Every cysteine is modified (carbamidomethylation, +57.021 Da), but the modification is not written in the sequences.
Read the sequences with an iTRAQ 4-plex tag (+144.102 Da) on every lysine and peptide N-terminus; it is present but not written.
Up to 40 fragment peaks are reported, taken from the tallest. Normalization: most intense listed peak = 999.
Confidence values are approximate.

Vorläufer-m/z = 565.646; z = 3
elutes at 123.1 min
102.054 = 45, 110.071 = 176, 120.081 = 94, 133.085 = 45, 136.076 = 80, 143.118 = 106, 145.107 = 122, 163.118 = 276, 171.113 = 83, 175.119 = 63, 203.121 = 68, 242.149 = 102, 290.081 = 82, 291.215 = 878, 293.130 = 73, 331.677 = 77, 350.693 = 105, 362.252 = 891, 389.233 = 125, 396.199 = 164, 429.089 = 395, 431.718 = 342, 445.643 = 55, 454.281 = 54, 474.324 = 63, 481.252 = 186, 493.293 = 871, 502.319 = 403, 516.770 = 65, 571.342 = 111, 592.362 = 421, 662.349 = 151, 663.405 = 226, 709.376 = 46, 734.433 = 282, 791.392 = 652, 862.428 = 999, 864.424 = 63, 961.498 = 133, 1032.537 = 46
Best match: MLLCEAVAAVMAK (confidence 0.99)
Molecular formula: C68[13C]6H131N17[15N]2O19S3
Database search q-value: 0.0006
Explained peaks:
immonium E	102.054
internal AV-CO	143.118
internal AV	171.113
internal AVA	242.149
internal CE	290.081
y1	291.215
y2	362.252
b2	389.233
a3	474.324
y3	493.293
b3	502.319
y4	592.362
b4	662.349
y5	663.405
y6	734.433
b5	791.392
b6	862.428
b7	961.498
b8	1032.537

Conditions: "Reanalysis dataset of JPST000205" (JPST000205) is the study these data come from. Organism(s): Homo sapiens. The sample: strain: HCT116; material: cells; health: colorectal cancer; itraq mix: metastatic clone (116, 117) vs non-metastatic parent clone (114, 115). Proteins were proteolysed with trypsin. Spectrometer: LTQ Orbitrap Velos.